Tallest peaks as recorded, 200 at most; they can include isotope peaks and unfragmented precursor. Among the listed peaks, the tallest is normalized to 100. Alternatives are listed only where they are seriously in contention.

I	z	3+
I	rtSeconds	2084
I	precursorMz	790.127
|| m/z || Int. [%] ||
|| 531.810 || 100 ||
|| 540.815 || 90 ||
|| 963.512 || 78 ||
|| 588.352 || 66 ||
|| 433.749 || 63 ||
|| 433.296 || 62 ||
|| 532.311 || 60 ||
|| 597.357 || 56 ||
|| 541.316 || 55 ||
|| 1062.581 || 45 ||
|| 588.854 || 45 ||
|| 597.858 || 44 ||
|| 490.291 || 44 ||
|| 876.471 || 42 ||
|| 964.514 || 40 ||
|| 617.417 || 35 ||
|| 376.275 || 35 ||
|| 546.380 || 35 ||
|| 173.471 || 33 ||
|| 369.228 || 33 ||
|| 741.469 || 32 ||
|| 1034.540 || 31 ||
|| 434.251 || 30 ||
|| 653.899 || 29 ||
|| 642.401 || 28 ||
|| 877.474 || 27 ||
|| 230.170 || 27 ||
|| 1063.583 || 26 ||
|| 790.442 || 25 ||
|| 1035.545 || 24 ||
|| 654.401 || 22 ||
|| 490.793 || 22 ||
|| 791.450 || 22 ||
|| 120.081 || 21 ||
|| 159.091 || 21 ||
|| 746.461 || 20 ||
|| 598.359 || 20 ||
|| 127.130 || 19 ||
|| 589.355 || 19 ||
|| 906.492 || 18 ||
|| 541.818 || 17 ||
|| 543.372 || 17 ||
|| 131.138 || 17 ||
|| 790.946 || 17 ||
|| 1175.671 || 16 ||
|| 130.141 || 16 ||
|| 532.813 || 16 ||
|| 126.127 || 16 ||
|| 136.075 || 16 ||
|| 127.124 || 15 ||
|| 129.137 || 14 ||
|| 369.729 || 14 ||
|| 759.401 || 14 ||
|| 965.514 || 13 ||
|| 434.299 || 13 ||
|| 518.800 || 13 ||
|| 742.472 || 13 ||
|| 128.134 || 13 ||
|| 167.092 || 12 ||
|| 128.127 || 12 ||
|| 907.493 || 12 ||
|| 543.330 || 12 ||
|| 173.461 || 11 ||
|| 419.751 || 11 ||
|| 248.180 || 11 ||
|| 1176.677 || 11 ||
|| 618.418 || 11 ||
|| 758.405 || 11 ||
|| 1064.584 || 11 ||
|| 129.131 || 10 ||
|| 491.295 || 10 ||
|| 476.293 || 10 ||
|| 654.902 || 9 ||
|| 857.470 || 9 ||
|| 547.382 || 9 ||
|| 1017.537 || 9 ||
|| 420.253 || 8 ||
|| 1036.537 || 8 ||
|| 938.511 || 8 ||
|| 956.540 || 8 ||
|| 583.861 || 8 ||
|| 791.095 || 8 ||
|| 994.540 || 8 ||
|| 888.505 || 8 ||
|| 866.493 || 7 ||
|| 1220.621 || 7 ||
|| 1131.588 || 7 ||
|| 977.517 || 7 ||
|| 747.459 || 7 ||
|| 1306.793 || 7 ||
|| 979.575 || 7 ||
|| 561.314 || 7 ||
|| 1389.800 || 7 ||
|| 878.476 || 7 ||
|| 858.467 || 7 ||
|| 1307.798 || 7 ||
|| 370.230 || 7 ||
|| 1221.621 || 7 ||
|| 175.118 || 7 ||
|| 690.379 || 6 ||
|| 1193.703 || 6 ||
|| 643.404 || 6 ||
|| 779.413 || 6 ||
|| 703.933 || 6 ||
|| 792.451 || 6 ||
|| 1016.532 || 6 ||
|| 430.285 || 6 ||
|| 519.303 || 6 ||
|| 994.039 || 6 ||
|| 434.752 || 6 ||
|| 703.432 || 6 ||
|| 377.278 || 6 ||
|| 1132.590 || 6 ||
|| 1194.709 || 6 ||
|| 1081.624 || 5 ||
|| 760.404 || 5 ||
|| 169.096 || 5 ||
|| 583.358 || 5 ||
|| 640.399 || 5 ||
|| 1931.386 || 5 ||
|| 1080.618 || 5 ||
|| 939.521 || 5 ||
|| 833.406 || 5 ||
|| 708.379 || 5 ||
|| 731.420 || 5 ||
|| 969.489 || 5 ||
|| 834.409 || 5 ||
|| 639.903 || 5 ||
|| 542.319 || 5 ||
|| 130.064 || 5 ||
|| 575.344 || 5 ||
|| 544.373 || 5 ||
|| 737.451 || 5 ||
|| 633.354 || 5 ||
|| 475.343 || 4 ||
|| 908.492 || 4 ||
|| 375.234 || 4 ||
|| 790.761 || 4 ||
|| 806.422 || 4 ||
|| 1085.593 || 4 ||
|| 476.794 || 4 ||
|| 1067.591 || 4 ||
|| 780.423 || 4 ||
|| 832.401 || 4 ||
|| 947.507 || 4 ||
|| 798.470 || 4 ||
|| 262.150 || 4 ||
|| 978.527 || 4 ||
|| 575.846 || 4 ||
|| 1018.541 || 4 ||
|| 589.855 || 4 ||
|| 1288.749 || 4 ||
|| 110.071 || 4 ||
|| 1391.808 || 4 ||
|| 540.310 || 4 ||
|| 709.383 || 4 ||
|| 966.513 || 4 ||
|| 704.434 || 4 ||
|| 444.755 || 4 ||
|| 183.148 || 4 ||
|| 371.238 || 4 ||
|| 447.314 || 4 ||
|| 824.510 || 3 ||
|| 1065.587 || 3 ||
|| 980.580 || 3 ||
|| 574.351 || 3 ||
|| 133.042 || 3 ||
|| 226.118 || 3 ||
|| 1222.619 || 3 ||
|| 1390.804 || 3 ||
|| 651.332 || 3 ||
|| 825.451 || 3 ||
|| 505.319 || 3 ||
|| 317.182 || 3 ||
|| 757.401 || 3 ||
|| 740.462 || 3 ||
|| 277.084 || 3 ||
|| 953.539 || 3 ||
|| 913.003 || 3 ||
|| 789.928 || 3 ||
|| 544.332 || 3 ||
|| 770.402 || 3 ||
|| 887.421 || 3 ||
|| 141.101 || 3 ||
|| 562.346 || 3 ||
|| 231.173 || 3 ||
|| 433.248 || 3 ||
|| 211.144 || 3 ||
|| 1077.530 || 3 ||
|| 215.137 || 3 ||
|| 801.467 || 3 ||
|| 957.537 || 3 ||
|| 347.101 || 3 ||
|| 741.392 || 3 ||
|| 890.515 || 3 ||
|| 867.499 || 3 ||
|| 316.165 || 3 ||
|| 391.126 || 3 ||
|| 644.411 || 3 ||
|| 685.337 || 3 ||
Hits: {"[+229.1629]-SLIH[+57.0215]EITLIVGC[+57.0215]EALGK[+229.1629]": 0.90}
Modifications: a TMT 6/10/11-plex tag on the N-terminus, carbamidomethylation on H4, carbamidomethylation on C12 and a TMT 6/10/11-plex tag on K17
Bond coverage: 15 of 16
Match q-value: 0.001
Organism: Chaetomium thermophilum
Measured neutral mass: 2367.359 Da
Order not shown by the fragments: S1-L2
Peak identities: imm. H = 110.071, tag reporter = 126.127, tag reporter = 127.124, tag reporter = 127.130, tag reporter = 128.127, tag reporter = 128.134, tag reporter = 129.131, tag reporter = 129.137, tag reporter = 130.141, tag reporter = 131.138, imm. C(cam) = 133.042, internal IT = 215.137, intact tag = 230.170, intact tag M+1 = 231.173, internal GC[+57.0215]E = 347.101, b4²⁺ = 369.228, b4²⁺ M+1 = 369.729, b4²⁺ M+2 = 370.230, y1 = 376.275, y1 M+1 = 377.278, b2 = 430.285, y2 = 433.296, b5²⁺ = 433.749, b5²⁺ M+1 = 434.251, y2 M+1 = 434.299, b5²⁺ M+2 = 434.752, b6²⁺ = 490.291, b6²⁺ M+1 = 490.793, b6²⁺ M+2 = 491.295, b7-H2O²⁺ = 531.810, b7-H2O²⁺ M+1 = 532.311, b7-H2O²⁺ M+2 = 532.813, b7²⁺ = 540.815, b7²⁺ M+1 = 541.316, b7²⁺ M+2 = 541.818, b7²⁺ M+3 = 542.319, b3 = 543.372, b3 M+1 = 544.373, y3 = 546.380, y3 M+1 = 547.382, b8-H2O²⁺ = 588.352, b8-H2O²⁺ M+1 = 588.854, b8-H2O²⁺ M+2 = 589.355, b8-H2O²⁺ M+3 = 589.855, b8²⁺ = 597.357, b8²⁺ M+1 = 597.858, b8²⁺ M+2 = 598.359, y4 = 617.417, y4 M+1 = 618.418, b9²⁺ = 653.899, b9²⁺ M+1 = 654.401, b9²⁺ M+2 = 654.902, b10²⁺ = 703.432, b10²⁺ M+1 = 703.933, b10²⁺ M+2 = 704.434, b4 = 737.451, y5 = 746.461, y5 M+1 = 747.459, b5 = 866.493, b5 M+1 = 867.499, y6 = 906.492, y6 M+1 = 907.493, y6 M+2 = 908.492, y7 = 963.512, y7 M+1 = 964.514, y7 M+2 = 965.514, y7 M+3 = 966.513, b6 = 979.575, b6 M+1 = 980.580, y8 = 1062.581, y8 M+1 = 1063.583, y8 M+2 = 1064.584, y8 M+3 = 1065.587, b7 = 1080.618, b7 M+1 = 1081.624, y9 = 1175.671, y9 M+1 = 1176.677, b8 = 1193.703, b8 M+1 = 1194.709, y10 = 1288.749, b9 = 1306.793, b9 M+1 = 1307.798, y11 = 1389.800, y11 M+1 = 1390.804, y11 M+2 = 1391.808

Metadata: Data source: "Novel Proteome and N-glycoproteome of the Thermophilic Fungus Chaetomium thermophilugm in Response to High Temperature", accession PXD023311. Material from Thermochaetoides thermophila was analysed. The digest was prepared with trypsin. The instrument was Q Exactive Plus, and the fragmentation method was HCD.